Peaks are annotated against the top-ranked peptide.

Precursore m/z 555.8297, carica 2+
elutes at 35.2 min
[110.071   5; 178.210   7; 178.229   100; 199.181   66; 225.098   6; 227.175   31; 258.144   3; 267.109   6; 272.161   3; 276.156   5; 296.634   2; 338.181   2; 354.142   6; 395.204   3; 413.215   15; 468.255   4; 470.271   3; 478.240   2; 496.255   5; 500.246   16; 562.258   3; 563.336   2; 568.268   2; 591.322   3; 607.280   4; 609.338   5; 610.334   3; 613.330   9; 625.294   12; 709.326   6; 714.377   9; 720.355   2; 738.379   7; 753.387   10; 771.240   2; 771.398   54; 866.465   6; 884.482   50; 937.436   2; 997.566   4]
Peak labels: imm. H at 110.071, a2 at 199.181, internal-SH at 225.098, b2 at 227.175, y2-H2O at 258.144, internal-HE at 267.109, internal-IGT at 272.161, y2 at 276.156, internal-LSH at 338.181, internal-SHE at 354.142, y3-H2O at 395.204, y3 at 413.215, y4 at 500.246, y5 at 613.330, y6 at 714.377, y7-H2O at 753.387, y7 at 771.398, y8-H2O at 866.465, y8 at 884.482, y9 at 997.566
Proposed sequence: LLIGTLSHEK
Confidence in the match: 99%
Elemental formula: C50H87N13O15
Theoretical neutral mass: 1109.6445 Da
Error: +0.3 ppm
Bond coverage: 8 of 9
Order not shown by the fragments: E9-K10

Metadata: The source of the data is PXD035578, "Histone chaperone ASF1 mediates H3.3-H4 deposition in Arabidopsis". Organism(s): Arabidopsis thaliana. Sample conditions: strain: Col-0; method: IP-MS, 140 min gradient, Orbitrap. The proteins were cleaved with trypsin. Peptide fragmentation: HCD.